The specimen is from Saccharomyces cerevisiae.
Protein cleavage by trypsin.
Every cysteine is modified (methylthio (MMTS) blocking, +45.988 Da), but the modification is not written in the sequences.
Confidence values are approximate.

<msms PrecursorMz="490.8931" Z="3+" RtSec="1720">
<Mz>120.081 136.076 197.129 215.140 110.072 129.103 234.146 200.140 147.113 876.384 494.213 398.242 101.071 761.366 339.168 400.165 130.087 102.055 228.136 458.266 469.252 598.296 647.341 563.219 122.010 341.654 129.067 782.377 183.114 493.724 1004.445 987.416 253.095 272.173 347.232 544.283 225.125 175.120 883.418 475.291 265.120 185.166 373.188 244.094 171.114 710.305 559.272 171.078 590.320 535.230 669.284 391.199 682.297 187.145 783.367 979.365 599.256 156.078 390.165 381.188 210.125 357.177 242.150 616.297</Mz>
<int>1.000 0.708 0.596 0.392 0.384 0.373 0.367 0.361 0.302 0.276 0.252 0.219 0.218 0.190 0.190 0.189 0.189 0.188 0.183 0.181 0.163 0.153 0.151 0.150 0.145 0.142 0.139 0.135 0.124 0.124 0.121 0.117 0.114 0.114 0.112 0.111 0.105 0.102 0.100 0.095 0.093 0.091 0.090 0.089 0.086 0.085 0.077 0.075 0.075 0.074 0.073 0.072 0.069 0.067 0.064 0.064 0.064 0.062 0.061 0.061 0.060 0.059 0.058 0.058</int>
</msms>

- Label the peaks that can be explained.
  120.08 (immonium F), 136.08 (immonium Y), 110.07 (immonium H), 129.10 (y1-18), 234.15 (y2), 147.11 (y1), 101.07 (immonium Q), 400.17 (b3), 130.09 (y1-17), 458.27 (y4-17), 647.34 (y6), 347.23 (y3), 475.29 (y4), 710.31 (b5), 590.32 (y5), 979.37 (b8-17), 357.18 (internal DQI)

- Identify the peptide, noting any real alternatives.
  {"FDHYFNGDQISK": 0.99}